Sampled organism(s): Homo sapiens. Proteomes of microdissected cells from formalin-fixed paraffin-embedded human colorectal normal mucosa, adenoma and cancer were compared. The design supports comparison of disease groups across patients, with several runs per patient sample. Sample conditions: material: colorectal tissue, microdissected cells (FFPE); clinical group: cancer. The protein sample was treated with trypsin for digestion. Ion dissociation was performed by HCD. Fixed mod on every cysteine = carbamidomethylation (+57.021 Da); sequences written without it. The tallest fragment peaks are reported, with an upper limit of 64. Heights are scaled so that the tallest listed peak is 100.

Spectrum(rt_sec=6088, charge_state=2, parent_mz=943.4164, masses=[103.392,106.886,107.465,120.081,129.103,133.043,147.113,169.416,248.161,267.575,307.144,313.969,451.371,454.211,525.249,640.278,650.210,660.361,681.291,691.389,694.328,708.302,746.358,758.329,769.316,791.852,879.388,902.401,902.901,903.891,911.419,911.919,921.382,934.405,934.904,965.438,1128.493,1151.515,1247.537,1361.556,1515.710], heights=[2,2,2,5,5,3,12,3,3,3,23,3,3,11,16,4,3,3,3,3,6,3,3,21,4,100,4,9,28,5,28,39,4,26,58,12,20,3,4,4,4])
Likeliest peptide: QRNPM(+15.99)DYPVEDAFCK (99%)
Modifications: oxidation on M5; Elemental formula: C80H120N22O27S2; Monoisotopic mass: 1884.8135 Da; Intensity explained: 63%; Backbone bonds with an ion: 9 of 14; Species: Homo sapiens; Precursor neutral mass: 1884.818 Da
Peaks accounted for: 934.904: precursor-NH3(2+), 911.919: precursor-CH4SO(2+) iso1, 911.419: precursor-CH4SO(2+), 934.405: precursor-H2O(2+), 307.144: y2, 758.329: b6, 1128.493: y9, 525.249: y4, 965.438: y8, 147.113: y1, 454.211: y3, 694.328: b6-CH4SO, 120.081: F immonium, 129.103: y1-H2O, 640.278: y5, 1361.556: b11, 921.382: b7, 879.388: y14(2+), 769.316: y6, 681.291: b11(2+), 708.302: b12-NH3(2+), 133.043: C(cam) immonium